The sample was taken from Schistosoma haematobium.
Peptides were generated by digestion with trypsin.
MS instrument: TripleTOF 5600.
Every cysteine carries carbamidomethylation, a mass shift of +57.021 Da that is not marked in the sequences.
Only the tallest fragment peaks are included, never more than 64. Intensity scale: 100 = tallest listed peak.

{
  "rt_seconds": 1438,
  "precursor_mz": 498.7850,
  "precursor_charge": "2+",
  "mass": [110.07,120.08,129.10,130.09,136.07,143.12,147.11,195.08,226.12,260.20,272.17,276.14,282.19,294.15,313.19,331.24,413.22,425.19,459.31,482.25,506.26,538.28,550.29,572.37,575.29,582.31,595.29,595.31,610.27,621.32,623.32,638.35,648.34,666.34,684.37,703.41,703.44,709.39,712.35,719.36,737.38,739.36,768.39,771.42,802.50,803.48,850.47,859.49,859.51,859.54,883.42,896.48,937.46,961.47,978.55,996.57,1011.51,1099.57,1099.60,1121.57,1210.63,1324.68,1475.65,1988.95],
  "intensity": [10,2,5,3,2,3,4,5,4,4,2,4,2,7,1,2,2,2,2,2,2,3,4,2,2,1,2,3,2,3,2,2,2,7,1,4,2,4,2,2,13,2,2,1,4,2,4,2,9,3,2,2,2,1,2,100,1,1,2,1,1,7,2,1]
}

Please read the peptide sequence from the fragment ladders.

Neutral precursor mass: 995.555 Da, from m/z 498.7850 at charge 2+.

Stepping through the y ions from the C-terminus, beginning from water plus a proton (19.018):
y1 147.11: +128.09 = K
y2 260.20: +113.09 = L/I
y3 331.24: +71.04 = A
y ion 572.37: +241.13 = perhaps L/I + Q (order unknown)
y ion 703.41: +131.04 = M
y ion 802.50: +99.09 = V
y ion 859.51: +57.01 = G
Remaining mass between the last y ion and MH+: 137.05 = H

b-ion series, N-terminus onward, starting at 1.007 (a proton):
b2 195.08: +194.07 = perhaps G + H (order unknown)
b3 294.15: +99.07 = V
b4 425.19: +131.04 = M
b5 538.28: +113.09 = L/I
b6 595.31: +57.03 = G
b7 666.34: +71.03 = A
b8 737.38: +71.04 = A
b9 850.47: +113.09 = L/I
Remainder from the last b ion to MH+ minus water: 128.08 = K

This spectrum was matched to HGVMLGAALK, which has a computed mass of 995.559 Da. The mass differences alone cannot distinguish L from I.

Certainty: high, 99%
Annotated peaks: 110.07: imm. H, 129.10: y1-18, 130.09: y1-17, 147.11: y1, 195.08: b2, 260.20: y2, 276.14: b3-18, 294.15: b3, 313.19: internal-LGAA, 331.24: y3, 425.19: b4, 538.28: b5, 572.37: y6, 595.31: b6, 666.34: b7, 703.41: y7, 719.36: b8-18, 737.38: b8, 802.50: y8, 850.47: b9, 859.51: y9, 996.57: p